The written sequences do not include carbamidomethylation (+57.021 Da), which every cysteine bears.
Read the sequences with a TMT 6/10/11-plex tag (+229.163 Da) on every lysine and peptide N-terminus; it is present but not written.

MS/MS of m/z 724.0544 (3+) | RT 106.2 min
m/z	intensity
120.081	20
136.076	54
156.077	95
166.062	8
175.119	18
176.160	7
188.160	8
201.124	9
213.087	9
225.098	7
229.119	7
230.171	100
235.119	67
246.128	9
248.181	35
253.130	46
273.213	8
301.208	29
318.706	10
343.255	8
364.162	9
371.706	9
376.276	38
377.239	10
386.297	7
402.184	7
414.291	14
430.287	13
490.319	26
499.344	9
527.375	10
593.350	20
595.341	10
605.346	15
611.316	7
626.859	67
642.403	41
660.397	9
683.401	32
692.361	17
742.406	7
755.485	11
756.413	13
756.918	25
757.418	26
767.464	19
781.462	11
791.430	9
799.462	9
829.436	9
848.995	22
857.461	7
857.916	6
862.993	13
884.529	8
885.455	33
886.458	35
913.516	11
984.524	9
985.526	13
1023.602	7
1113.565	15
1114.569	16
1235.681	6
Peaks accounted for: immonium Y (136.08), y1 (156.08), cleaved tag (230.17), y2-H2O (235.12), y2 (253.13), a1 (273.21), b1 (301.21), y3-H2O (364.16), a2 (386.30), b2 (414.29), b3 (527.38), b9++ (626.86), b4 (642.40), b10++ (683.40), b5 (755.49), b11++ (756.92), b11++ iso1 (757.42), b6 (884.53), b7-NH3 (1023.60), b9-NH3 (1235.68)
Best match: AILDIERPDLM[Oxidation]IYEPH (99%)
Mods: oxidation on M11 | Elemental formula: C95[13C]4H157N22[15N]O29S | Theoretical neutral mass: 2169.1343 Da | Mass error: +3.3 ppm | Bond coverage: 11 of 15 | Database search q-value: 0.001 | From protein: Dematin (Dmtn, Q9WV69) | Residues: 52-67 | Protein's organism: Mus musculus | Precursor neutral mass: 2169.141 Da | Stretches of unproven order: R7-D9, I12-E14

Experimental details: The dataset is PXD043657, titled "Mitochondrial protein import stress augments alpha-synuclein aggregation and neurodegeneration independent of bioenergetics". The sample is from Mus musculus. Conditions of this sample: material: spinal cord, Triton X-100 insoluble fraction; extract: 0.5% Triton X-100 insoluble fraction. The peptides result from digestion with trypsin. The peptides were measured on Orbitrap Fusion Lumos.